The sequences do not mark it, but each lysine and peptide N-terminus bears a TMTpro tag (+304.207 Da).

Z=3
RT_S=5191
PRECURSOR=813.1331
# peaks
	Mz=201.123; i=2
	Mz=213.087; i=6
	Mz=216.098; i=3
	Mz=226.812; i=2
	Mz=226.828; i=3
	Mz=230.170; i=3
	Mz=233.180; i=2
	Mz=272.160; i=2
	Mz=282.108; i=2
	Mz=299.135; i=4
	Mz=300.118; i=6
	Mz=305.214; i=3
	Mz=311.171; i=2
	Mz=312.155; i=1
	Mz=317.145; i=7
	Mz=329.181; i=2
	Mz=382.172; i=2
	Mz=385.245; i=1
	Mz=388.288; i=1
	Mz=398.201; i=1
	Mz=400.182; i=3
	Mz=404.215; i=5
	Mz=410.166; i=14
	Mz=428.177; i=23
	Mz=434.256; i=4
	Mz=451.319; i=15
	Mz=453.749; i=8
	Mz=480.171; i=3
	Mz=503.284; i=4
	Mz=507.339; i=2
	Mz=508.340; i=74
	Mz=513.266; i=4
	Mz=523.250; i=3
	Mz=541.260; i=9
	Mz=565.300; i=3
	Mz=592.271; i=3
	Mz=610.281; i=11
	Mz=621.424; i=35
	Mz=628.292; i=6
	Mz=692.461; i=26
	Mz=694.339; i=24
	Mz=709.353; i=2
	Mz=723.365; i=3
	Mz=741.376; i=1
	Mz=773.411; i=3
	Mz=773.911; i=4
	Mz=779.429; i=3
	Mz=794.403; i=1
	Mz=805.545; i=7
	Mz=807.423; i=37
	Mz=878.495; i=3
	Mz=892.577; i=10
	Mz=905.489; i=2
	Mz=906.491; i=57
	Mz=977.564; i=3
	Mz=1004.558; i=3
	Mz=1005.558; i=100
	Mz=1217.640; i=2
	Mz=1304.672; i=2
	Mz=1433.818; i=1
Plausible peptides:
1. EMEIVVPDSQLSLAIGK | 99%
Elemental formula: C96[13C]14H187N21[15N]4O33S | Theoretical neutral mass: 2436.3795 Da | Matched intensity: 82% | Protein match: Transcription termination/antitermination protein NusA (nusA, Q6MMS7) | Location: 309-325 | Neutral mass: 2436.377 Da | Residues whose order the peaks leave open: P7-D8, Q10-L11
Fragment assignments: y1 451.319, y2 508.340, y3 621.424, y4 692.461, y5 805.545, y6 892.577, b1 434.256, b2 565.300, b3 694.339, b4 807.423, b5 906.491, b6 1005.558, b8 1217.640, b9 1304.672, a4 779.429, a5 878.495, a6 977.564, internal-LS 201.123, internal-PD 213.087, internal-SQ 216.098, internal-SLA 272.160, internal-PDS-H2O 282.108, internal-PDS 300.118, internal-SQL-H2O 311.171, internal-VPD 312.155, internal-SQL 329.181, internal-LSLA 385.245, internal-PDSQ 428.177, internal-PDSQL 541.260, internal-PDSQLS 628.292, tag ion 305.214

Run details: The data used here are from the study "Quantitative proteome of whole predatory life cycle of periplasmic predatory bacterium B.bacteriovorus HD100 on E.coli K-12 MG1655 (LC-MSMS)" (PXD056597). The sample was obtained from Bdellovibrio bacteriovorus HD100. Recorded for this sample: strain: HD100 and K-12 MG1655; material: cell pellet; genotype: wild type; medium: Ca/HEPES buffer. Digestion of the proteins employed trypsin. MS used: Orbitrap Fusion Lumos.